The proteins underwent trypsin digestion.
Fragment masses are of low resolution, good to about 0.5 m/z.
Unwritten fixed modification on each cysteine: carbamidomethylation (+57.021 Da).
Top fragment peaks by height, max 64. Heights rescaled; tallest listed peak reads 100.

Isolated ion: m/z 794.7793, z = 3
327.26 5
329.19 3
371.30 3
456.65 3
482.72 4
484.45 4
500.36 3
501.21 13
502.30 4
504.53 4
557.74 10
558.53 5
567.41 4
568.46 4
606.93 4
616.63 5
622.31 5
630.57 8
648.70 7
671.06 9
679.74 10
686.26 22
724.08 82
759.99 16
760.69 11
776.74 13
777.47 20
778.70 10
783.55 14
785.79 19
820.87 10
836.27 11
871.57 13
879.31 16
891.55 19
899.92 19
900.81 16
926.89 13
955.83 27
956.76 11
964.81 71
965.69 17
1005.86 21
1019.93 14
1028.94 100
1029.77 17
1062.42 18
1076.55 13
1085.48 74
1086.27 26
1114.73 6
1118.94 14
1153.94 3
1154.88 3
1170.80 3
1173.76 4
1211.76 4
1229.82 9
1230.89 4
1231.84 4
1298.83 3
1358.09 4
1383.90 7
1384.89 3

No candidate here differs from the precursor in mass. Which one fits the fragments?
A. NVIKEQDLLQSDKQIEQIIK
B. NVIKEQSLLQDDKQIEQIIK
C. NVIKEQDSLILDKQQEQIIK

B fits best. Matched b and y ions per candidate: 18 for A, 22 for B and 13 for C.

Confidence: 0.99
Fragment annotation: 327.26 = b3, 500.36 = y8++, 501.21 = y4, 502.30 = y4 isotope, 557.74 = y14+++ or y9++, 567.41 = b5-NH3, 630.57 = y5, 679.74 = y11++, 686.26 = y17+++, 724.08 = y18+++, 783.55 = y13-H2O++, 820.87 = b14++, 836.27 = y14++, 871.57 = y7, 899.92 = y15++, 964.81 = y16++, 1005.86 = b17++, 1028.94 = y17++, 1062.42 = b18++, 1085.48 = y18++, 1114.73 = y9, 1118.94 = b19++, 1211.76 = y10-H2O, 1229.82 = y10, 1230.89 = y10 isotope, 1383.90 = b12, 1384.89 = b12 isotope